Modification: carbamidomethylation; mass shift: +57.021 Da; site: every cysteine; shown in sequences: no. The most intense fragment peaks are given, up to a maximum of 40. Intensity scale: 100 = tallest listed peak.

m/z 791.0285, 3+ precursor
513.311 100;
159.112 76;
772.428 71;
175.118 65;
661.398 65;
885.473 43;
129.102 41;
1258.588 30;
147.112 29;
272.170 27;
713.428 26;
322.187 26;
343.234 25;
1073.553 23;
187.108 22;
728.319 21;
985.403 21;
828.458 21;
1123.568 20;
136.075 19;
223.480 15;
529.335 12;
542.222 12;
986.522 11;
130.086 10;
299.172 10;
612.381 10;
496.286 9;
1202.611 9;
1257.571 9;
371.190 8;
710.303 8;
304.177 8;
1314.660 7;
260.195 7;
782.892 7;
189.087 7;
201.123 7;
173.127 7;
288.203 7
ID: SVSESHTPCPSESTGDTVPLQR [99%]
Mods: only the fixed ones
Mass error: -5.1 ppm
Protein: TBC1 domain family member 22A (Tbc1d22a, Q8R5A6)
Position in protein: 142-163
Protein's organism: Mus musculus
Observed mass: 2370.064 Da
Order taken from the database: S1-V2, S3-T7, P8-C9, P10-S11, P19-Q21
Interpreted peaks: 175.118 y(1), 513.311 y(4), 612.381 y(5), 713.428 y(6), 828.458 y(7), 885.473 y(8), 986.522 y(9), 1073.553 y(10), 1202.611 y(11), 187.108 b(2), 728.319 b(7), 985.403 b(9), 496.286 y(4)-NH3, 710.303 b(7)-H2O, 159.112 a(2), 173.127 int TV-CO, 189.087 int ST, 201.123 int TV

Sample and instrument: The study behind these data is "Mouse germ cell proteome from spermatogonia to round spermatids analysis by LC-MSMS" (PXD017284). This one is from Mus musculus. Lysis in urea/thiourea/SDS buffer, DTT reduction, IAM alkylation, trypsin digestion; high-pH reversed-phase fractionation into five fractions; Ultimate 3000 nanoLC with Q Exactive HF data-dependent MS/MS. Recorded for this sample: material: male germ cells; fraction: fraction 1. Cleaved with trypsin. For these measurements the instrument was Q Exactive HF and fragmentation was done by HCD.